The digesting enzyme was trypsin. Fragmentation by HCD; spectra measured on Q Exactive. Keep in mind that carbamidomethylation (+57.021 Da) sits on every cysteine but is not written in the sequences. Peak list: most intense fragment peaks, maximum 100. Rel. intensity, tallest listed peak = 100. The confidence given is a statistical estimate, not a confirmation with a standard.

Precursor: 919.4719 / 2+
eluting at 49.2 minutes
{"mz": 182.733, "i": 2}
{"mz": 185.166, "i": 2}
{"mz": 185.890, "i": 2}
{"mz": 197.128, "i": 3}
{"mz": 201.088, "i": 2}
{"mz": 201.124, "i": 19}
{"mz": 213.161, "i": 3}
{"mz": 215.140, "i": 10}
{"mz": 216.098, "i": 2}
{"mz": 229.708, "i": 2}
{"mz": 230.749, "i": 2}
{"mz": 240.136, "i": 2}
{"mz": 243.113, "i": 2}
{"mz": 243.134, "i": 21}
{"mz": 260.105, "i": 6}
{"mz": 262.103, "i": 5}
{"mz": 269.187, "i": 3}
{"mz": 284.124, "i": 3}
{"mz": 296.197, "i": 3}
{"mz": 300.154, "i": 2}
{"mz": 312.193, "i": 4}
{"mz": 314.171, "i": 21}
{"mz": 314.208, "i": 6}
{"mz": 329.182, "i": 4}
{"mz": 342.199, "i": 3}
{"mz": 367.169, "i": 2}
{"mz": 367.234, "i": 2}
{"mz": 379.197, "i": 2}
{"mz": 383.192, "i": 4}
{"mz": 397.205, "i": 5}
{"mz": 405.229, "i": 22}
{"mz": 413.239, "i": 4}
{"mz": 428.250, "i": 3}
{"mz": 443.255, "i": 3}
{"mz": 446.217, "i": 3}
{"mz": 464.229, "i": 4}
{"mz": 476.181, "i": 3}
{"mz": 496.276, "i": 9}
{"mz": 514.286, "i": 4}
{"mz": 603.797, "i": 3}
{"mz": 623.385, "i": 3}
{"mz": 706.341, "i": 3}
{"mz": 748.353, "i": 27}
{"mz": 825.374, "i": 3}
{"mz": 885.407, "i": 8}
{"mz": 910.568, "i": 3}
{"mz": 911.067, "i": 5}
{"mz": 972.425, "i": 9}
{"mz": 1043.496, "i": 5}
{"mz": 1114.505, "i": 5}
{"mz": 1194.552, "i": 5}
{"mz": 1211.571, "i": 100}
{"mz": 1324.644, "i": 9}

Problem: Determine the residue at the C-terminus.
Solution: Arginine [R].

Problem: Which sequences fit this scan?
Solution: {"TVLEALPAASHPMDVMR": "confident, 99%"}

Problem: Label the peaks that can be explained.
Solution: 185.166: int(VL-28); 201.088: int(EA); 201.124: b2; 213.161: int(VL); 215.140: int(LE-28); 240.136: int(PAA); 243.134: int(LE); 296.197: b3-18; 314.171: int(LEA); 314.208: b3; 405.229: y3; 413.239: int(VLEA); 443.255: b4; 464.229: int(PAASH); 496.276: b5-18; 514.286: b5; 748.353: y6; 885.407: y7; 972.425: y8; 1043.496: y9; 1114.505: y10; 1194.552: y11-17; 1211.571: y11; 1324.644: y12

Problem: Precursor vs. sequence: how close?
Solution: Against the calculated m/z of 919.4686, the error is +3.6 ppm.